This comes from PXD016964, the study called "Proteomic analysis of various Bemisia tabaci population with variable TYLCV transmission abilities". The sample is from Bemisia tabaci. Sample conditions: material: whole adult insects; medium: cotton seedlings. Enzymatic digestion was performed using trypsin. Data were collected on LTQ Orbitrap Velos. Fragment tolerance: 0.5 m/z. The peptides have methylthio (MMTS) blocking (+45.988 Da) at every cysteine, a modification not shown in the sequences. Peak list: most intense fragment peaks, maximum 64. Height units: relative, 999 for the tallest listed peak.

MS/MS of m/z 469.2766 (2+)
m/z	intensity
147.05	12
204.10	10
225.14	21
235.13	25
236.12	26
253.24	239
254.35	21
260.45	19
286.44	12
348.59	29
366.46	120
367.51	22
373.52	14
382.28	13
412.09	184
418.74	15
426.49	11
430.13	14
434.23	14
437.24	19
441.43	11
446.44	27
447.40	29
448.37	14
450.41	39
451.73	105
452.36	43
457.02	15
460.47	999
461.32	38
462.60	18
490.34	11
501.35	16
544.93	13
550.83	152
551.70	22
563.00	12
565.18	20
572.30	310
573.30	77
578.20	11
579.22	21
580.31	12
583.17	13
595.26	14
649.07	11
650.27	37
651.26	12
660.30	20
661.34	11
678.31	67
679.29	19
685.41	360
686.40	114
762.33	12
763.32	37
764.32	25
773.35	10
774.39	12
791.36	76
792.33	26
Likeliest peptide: DHIAQILK
Confidence: very high
Elemental formula: C42H72N12O12; Explained intensity: 68%; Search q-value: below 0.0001; Protein match: Dynamin-type G domain-containing protein (BEMITA_LOCUS6268, A0A9P0F0W2); Residues: 393-400; Taxon: Bemisia tabaci; Precursor neutral mass: 936.539 Da
Matched peaks: 572.30 = y5; 685.41 = y6; 412.09 = y7^2; 253.24 = b2; 565.18 = b5; 678.31 = b6; 791.36 = b7; 235.13 = b2-H2O; 225.14 = a2; 460.47 = precursor-H2O^2; 573.30 = y5 iso1; 679.29 = b6 iso1; 686.40 = y6 iso1; 792.33 = b7 iso1